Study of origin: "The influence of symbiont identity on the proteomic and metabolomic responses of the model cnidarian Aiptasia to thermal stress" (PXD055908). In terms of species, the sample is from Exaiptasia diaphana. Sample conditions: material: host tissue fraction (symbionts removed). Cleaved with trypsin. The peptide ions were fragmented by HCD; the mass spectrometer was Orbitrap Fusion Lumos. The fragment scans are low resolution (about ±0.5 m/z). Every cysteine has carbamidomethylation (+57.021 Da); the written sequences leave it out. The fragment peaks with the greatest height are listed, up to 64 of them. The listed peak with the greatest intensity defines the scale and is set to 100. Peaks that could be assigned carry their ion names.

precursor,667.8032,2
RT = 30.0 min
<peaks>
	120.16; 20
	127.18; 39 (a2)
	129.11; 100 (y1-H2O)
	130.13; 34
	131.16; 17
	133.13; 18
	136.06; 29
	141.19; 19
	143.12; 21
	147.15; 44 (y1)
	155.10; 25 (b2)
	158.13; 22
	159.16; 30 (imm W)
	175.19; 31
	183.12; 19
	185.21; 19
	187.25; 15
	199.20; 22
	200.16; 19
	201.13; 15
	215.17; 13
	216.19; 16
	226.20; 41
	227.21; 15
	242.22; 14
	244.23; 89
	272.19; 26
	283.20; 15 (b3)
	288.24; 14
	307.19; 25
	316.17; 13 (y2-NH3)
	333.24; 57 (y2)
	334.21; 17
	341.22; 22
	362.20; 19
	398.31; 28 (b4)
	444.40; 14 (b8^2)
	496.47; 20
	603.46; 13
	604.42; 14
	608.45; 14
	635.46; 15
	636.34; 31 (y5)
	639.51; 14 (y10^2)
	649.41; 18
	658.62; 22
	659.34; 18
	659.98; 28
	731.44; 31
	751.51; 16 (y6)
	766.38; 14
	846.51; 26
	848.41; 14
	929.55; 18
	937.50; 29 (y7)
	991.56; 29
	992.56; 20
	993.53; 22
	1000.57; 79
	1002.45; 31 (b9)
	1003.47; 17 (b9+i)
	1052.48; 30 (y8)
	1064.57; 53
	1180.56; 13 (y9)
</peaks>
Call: GPKDWDTSDWK
Conf.: 0.99
Elemental formula: C60H83N15O20; Monoisotopic mass: 1333.5939 Da; Matched intensity: 33%; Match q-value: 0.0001; Neutral mass: 1333.592 Da; Residues whose order the peaks leave open: T7-S8